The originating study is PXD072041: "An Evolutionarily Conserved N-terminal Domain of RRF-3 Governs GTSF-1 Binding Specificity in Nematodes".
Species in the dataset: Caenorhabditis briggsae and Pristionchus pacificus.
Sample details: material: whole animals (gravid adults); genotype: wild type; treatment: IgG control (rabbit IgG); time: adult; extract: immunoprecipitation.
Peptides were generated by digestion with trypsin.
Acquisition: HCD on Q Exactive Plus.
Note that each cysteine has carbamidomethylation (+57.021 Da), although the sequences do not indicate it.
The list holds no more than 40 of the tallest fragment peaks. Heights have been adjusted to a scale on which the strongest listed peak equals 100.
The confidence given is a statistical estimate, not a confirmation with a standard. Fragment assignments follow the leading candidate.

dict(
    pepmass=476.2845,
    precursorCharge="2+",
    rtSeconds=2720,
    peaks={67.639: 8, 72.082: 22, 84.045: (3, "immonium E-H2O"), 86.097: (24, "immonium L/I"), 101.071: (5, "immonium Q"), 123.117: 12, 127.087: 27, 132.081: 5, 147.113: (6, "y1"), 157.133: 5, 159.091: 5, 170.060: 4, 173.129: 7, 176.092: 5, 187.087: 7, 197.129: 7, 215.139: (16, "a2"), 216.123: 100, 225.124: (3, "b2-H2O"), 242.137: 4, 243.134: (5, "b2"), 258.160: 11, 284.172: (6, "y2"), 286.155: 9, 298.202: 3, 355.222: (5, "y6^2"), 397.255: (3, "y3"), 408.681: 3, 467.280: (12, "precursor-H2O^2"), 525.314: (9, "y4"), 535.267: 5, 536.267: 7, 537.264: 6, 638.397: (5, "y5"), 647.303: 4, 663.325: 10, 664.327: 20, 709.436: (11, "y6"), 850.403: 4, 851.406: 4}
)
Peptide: ELAIQIHK
Confidence: 99%
Modified residues: none; Molecular formula: C43H74N12O12; Backbone bonds with an ion: 6 of 7; Order taken from the database: E1-L2